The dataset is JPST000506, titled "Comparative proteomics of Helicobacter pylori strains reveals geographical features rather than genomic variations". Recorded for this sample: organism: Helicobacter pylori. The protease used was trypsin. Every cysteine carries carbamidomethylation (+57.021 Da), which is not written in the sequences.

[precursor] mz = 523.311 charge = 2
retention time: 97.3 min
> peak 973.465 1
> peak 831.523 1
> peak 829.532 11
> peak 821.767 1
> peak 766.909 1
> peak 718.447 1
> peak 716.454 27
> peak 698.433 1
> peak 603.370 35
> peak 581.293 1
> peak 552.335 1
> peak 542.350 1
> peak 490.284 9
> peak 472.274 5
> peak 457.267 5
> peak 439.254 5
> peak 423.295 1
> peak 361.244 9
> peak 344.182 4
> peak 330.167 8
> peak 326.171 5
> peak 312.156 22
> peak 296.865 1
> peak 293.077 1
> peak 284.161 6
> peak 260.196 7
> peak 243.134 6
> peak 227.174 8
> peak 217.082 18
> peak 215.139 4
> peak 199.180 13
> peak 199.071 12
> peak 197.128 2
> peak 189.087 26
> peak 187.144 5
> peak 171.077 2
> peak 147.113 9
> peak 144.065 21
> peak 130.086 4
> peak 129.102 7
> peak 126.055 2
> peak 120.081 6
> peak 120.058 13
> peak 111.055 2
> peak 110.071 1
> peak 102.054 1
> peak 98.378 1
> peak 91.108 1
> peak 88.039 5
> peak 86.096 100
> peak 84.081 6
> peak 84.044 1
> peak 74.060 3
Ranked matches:
  DTLILETLK - 99%
Modified residues: none
Molecular formula: C47H84N10O16
Bond coverage: 7 of 8
Measured neutral mass: 1044.607 Da
Annotation:
74.06: immonium T
84.04: immonium E-H2O
84.08: immonium K-NH3
86.10: immonium L/I
88.04: a1
102.05: immonium E
129.10: y1-H2O
130.09: y1-NH3
147.11: y1
187.14: int(TL-CO)
189.09: a2
197.13: int(TL-H2O)
199.07: b2-H2O
199.18: int(LI-CO)
215.14: int(TL)
217.08: b2
227.17: int(LI)
243.13: int(LE)
260.20: y2
312.16: b3-H2O
326.17: int(LET-H2O)
330.17: b3
344.18: int(LET)
361.24: y3
457.27: int(ILET)
472.27: y4-H2O
490.28: y4
603.37: y5
716.45: y6
829.53: y7